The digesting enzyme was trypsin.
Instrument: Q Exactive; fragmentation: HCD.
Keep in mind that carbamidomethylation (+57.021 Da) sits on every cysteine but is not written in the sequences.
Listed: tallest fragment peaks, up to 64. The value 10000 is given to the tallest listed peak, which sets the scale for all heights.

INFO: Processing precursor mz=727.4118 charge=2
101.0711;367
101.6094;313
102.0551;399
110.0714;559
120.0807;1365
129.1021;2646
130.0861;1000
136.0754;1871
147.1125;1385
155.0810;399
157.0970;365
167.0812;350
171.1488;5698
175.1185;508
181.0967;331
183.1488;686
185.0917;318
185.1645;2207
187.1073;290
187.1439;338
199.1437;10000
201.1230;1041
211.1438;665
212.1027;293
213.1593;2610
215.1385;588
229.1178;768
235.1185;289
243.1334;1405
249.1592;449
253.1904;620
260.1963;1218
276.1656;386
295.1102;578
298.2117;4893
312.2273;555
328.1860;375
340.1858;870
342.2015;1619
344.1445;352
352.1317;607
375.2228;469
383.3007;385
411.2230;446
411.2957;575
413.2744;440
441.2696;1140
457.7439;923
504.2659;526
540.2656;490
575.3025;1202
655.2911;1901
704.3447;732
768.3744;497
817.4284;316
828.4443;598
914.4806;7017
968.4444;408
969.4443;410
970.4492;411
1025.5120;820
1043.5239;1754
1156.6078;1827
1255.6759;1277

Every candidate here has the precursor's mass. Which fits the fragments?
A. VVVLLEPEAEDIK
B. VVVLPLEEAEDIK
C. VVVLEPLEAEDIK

C; VVVLEPLEAEDIK. b and y ions that find a matching peak: 12 for A, 12 for B and 15 for C.

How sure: 99%
Peaks accounted for: imm E = 102.0551, y1-H2O = 129.1021, y1-NH3 = 130.0861, y1 = 147.1125, a2 = 171.1488, internal PL-CO = 183.1488, internal VL-CO = 185.1645, b2 = 199.1437, internal DI-CO = 201.1230, internal PL = 211.1438, internal VL = 213.1593, internal LE-CO = 215.1385, internal DI = 229.1178, internal LE = 243.1334, y2 = 260.1963, b3 = 298.2117, internal VVL = 312.2273, internal LEP = 340.1858, internal VLE = 342.2015, y3 = 375.2228, a4 = 383.3007, internal PLEA = 411.2230, b4 = 411.2957, internal VVLE = 441.2696, y8 2+ = 457.7439, y4 = 504.2659, internal PLEAE = 540.2656, y5 = 575.3025, internal PLEAED = 655.2911, y6 = 704.3447, y7 = 817.4284, y8 = 914.4806, y9-H2O = 1025.5120, y9 = 1043.5239, y10 = 1156.6078, y11 = 1255.6759